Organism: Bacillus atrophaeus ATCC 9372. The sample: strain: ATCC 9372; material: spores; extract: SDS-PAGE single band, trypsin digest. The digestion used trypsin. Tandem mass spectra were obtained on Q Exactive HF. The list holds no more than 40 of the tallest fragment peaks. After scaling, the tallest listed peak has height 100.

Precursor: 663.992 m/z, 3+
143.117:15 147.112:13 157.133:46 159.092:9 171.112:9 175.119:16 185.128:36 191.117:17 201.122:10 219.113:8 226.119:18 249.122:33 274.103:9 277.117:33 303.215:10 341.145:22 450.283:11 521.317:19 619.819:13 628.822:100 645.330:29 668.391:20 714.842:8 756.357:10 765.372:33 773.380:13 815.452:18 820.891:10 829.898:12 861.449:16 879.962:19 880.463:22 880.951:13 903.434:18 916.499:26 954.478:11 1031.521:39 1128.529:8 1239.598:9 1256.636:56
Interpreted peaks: 147.112 (y1 +K), 303.215 (y2 +R), 450.283 (y3 +F), 521.317 (y4 +A), 668.391 (y5 +F), 815.452 (y6 +F), 916.499 (y7 +T), 1031.521 (y8 +D), 1256.636 (y10 +PQ), 628.822 (y10++), 714.842 (y12++ +GD), 765.372 (y13++ +T), 829.898 (y14++ +E), 903.434 (y15++ +F), 185.128 (b2 +IA), 1239.598 (y10-NH3), 619.819 (y10-H2O++), 756.357 (y13-H2O++), 820.891 (y14-H2O++), 157.133 (a2), 191.117 (int(AF-CO)), 219.113 (int(AF)), 226.119 (int(PQ)), 249.122 (int(TF)), 274.103 (int(TGD)), 277.117 (int(FE)), 341.145 (int(DPQ))
Match: IAFETGDPQDTFFAFRK - high
Molecular formula: C93H132N22O27 | Calculated mass: 1988.9632 Da | Bonds covered: 13 of 16 | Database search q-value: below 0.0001 | Protein match: Cystine ABC transporter (Substrate-binding lipoprotein) (BATR1942_20480, A0ABM5M4V6) | Residues: 216-232 | Order taken from the database: I1-A2, G6-D7, P8-Q9